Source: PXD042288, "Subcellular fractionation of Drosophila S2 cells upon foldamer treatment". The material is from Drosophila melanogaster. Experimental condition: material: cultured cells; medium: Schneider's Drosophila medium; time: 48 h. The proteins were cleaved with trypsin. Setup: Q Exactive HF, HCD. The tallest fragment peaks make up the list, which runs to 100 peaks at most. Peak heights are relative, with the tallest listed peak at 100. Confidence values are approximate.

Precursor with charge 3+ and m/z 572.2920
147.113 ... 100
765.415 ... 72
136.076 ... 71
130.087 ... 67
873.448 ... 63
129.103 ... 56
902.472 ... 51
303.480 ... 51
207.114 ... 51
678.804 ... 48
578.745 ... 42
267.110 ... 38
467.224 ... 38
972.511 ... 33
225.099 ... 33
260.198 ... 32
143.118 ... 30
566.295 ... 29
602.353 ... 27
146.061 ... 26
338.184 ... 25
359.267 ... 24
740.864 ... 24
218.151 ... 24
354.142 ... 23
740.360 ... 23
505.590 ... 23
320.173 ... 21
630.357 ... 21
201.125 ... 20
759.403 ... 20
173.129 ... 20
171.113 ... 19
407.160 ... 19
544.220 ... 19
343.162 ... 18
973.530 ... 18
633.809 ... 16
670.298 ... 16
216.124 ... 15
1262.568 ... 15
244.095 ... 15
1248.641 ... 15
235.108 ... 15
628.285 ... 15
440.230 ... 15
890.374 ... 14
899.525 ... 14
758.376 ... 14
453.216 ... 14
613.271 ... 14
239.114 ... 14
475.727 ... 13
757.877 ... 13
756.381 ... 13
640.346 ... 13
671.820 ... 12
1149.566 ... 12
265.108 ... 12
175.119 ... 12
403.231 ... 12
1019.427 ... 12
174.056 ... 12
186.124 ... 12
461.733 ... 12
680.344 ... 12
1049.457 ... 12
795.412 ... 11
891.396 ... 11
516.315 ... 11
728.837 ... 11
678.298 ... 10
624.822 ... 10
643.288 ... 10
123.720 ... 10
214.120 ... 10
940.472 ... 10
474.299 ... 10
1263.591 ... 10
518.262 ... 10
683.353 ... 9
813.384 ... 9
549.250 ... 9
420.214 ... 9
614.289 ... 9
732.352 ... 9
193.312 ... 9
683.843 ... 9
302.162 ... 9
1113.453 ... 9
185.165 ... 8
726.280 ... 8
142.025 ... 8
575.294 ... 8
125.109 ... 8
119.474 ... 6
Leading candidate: LSHEVGW[Trp->Kynurenin]HYQDVIK
Estimated probability: 90%
Molecular formula: C78H115N21O23; Calculated monoisotopic mass: 1713.8475 Da; Share of listed intensity explained: 47%; Protein: Large ribosomal subunit protein uL13 (RpL13A, Q9VNE9); Location: 143-156; Neutral mass: 1713.854 Da; Stretches of unproven order: L1-S2, G6-W7
Assigned peaks:
* 147.11 = y1+
* 260.20 = y2+
* 359.27 = y3+
* 474.30 = y4+
* 602.35 = y5+
* 765.42 = y6+
* 902.47 = y7+
* 1149.57 = y9+
* 575.29 = y9++
* 1248.64 = y10+
* 624.82 = y10++
* 757.88 = y12++
* 505.59 = y12+++
* 201.13 = b2+
* 338.18 = b3+
* 467.22 = b4+
* 566.30 = b5+
* 813.38 = b7+
* 475.73 = b8++
* 678.80 = b11++
* 129.10 = y1-H2O+
* 130.09 = y1-NH3+
* 680.34 = y11-H2O++
* 320.17 = b3-H2O+
* 670.30 = b11-NH3++
* 173.13 = a2+
* 343.16 = QDV internal
* 354.14 = SHE internal
* 407.16 = YQD internal
* 544.22 = HYQD internal
* 136.08 = immonium Y
* 758.38 = y12++ 13C